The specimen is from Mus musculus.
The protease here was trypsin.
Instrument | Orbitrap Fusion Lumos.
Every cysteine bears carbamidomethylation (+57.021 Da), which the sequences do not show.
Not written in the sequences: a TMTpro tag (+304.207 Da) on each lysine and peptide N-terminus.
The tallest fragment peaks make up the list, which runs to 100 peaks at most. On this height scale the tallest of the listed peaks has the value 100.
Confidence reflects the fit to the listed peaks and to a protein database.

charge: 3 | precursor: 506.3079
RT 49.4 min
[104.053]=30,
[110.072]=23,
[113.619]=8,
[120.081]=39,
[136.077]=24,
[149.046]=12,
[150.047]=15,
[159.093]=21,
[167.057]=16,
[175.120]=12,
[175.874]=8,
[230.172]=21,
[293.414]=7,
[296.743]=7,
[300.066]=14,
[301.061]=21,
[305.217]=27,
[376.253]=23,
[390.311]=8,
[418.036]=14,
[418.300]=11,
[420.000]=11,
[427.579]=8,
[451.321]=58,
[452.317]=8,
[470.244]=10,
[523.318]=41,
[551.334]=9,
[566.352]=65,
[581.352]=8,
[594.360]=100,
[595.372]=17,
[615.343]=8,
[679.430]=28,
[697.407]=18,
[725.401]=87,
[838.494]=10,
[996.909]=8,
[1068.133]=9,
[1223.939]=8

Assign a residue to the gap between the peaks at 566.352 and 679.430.
With a residue mass of 113.084, leucine or isoleucine (L/I) matches the gap of 113.078.

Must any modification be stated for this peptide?
None to report.

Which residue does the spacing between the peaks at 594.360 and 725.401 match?
The spacing comes out at 131.041. That corresponds to methionine (M), residue mass 131.040.

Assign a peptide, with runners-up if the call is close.
1. AFAMIIDK: 99%

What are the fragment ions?
imm M: 104.053
imm F: 120.081
whole tag: 305.217
b1: 376.253
y1: 451.321
b2: 523.318
y2: 566.352
b3: 594.360
y3: 679.430
a4: 697.407
b4: 725.401
b5: 838.494